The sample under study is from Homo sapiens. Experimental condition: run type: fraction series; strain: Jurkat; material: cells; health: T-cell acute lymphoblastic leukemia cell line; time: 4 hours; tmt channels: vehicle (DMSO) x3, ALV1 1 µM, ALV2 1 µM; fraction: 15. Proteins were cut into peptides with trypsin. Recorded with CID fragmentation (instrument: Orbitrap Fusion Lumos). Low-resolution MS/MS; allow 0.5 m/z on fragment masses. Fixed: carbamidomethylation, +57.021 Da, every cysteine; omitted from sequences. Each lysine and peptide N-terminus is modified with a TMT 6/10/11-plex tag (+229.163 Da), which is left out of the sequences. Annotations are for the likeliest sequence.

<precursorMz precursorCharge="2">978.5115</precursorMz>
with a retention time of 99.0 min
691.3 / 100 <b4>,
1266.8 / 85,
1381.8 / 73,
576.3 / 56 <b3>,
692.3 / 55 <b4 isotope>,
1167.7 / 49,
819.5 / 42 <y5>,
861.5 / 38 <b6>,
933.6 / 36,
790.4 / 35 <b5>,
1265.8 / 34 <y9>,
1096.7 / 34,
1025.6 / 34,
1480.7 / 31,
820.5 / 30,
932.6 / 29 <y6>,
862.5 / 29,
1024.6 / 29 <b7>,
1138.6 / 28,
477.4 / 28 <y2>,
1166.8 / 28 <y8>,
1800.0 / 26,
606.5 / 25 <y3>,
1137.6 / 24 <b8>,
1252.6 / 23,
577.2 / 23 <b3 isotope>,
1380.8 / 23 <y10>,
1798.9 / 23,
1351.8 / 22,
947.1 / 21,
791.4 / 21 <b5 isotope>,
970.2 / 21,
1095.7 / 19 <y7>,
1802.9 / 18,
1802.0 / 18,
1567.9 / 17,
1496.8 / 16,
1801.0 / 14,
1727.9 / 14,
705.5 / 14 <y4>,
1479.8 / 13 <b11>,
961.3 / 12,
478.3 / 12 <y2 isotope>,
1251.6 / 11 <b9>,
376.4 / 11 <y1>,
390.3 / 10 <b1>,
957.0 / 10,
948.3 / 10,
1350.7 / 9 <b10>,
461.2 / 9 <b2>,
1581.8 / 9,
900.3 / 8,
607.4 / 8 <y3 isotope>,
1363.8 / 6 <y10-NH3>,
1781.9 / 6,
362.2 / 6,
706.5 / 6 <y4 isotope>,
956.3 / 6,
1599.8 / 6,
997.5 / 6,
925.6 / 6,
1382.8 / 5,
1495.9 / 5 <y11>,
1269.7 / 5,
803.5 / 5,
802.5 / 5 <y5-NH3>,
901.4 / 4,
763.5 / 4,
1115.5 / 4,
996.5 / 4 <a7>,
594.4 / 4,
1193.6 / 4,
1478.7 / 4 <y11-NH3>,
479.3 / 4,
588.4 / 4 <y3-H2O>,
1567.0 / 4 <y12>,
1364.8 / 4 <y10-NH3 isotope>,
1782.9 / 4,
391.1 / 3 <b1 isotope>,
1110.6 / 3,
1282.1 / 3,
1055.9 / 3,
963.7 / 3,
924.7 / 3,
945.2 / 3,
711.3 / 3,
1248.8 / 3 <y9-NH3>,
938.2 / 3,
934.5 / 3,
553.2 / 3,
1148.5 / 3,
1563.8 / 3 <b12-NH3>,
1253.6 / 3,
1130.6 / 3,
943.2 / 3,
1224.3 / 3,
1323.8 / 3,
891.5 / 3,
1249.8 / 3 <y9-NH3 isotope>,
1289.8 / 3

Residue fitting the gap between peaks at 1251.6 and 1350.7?
The match is valine (V): gap 99.1, residue mass 99.1.

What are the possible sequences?
CADDVAYINVETK
Confidence: 99%

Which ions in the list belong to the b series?
b1, b2, b3, b4, b5, b6, b7, b8, b9, b10 and b11.

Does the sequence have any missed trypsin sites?
None present.

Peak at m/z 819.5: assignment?
mz=819.5; ion=y5; description=the last 5 residues (NVETK), charge 1+